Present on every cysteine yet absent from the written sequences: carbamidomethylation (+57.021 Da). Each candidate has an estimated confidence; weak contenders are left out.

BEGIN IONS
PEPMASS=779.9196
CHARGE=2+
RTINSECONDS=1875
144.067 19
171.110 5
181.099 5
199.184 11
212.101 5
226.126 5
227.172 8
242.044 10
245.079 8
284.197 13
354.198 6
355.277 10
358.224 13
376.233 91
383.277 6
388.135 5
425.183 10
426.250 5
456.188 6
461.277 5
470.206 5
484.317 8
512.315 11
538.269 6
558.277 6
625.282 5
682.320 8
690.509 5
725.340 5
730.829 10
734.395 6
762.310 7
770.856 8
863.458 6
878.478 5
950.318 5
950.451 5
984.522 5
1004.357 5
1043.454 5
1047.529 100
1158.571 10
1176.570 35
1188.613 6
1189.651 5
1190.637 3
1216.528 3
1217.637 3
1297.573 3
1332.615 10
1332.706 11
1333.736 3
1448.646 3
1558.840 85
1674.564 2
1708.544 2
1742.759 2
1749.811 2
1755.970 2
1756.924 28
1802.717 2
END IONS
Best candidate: IIGVEPSESSVLSGGK
Chance of being right: 0.90
Modified residues: none | Monoisotopic mass: 1557.8250 Da | Share of listed intensity explained: 42% | Bond coverage: 7 of 15 | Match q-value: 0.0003 | Residues the ladder does not order: P6-S7, S9-V11, L12-K16
Annotation: 199.18 a2+, 227.17 b2+, 284.20 b3+, 461.28 y5+, 512.32 b5+, 734.40 y8+, 863.46 y9+, 1047.53 y11+, 1158.57 y12-H2O+, 1176.57 y12+, 1558.84 prec+

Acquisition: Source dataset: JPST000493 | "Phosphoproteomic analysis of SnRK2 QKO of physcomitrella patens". Sample conditions: organism: Physcomitrella patens. The proteins were cleaved with trypsin. The spectra were recorded on TripleTOF 5600.